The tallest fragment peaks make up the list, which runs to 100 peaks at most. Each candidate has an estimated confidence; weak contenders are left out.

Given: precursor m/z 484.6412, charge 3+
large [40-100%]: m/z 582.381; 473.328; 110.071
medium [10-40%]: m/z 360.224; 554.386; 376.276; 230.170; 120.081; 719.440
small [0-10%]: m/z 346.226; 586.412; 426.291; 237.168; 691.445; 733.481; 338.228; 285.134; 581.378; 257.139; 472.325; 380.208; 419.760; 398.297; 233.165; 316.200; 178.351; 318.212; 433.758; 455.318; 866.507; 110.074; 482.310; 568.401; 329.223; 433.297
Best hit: (tmt)-PVGVHFLPK(tmt)
Match confidence: 0.99
Calculated monoisotopic mass: 1450.9066 Da
Share of listed intensity explained: 92%
Cleavages seen: 6 of 8
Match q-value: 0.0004
Termini: one end was not made by the enzyme
Order not shown by the fragments: P1-V2, G3-V4
Ion assignments:
imm(H): 110.071
imm(F): 120.081
intact tag: 230.170
y2++: 237.168
HF-CO internal: 257.139
HF internal: 285.134
b5++: 360.224
y1+: 376.276
a2+: 398.297
b2+: 426.291
b6++: 433.758
a3+: 455.318
y2+: 473.328
a4+: 554.386
y3-H2O+: 568.401
b4+: 582.381
y3+: 586.412
a5+: 691.445
b5+: 719.440
y4+: 733.481
b6+: 866.507

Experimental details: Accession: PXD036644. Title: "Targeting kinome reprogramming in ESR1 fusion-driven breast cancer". Organisms in this study: Homo sapiens and Mus musculus. Sample conditions: material: patient-derived xenograft tumor; clinical group: ER-positive breast cancer; fraction: 04. enzyme=trypsin. Fragment spectra were generated by HCD and measured on LTQ Orbitrap.